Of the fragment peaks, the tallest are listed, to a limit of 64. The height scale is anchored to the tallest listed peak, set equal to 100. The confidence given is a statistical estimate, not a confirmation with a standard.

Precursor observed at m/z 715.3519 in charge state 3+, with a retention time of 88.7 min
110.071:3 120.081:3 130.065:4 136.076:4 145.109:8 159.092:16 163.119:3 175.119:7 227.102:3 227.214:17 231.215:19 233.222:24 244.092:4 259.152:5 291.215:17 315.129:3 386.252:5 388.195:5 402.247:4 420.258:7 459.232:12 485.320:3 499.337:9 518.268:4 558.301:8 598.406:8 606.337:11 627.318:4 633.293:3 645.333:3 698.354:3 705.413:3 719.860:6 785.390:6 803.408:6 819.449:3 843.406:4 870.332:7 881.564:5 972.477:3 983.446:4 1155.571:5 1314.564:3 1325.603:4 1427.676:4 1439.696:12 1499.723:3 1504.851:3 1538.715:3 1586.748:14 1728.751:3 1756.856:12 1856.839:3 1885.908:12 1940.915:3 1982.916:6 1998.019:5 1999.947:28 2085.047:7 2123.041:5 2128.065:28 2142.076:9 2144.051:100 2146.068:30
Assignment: none found

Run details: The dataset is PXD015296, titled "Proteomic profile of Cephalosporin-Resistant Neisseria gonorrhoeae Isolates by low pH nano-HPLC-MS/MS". Sample species: Neisseria gonorrhoeae. Experimental condition: material: cells; medium: GC agar; time: 20 h growth; extract: whole-cell lysate, tryptic peptides; itraq channels: reference strain ATCC 49226 (114) and three cephalosporin-resistant clinical isolates (115, 116, 117). Peptides were produced with trypsin as the protease. Spectra from Q Exactive.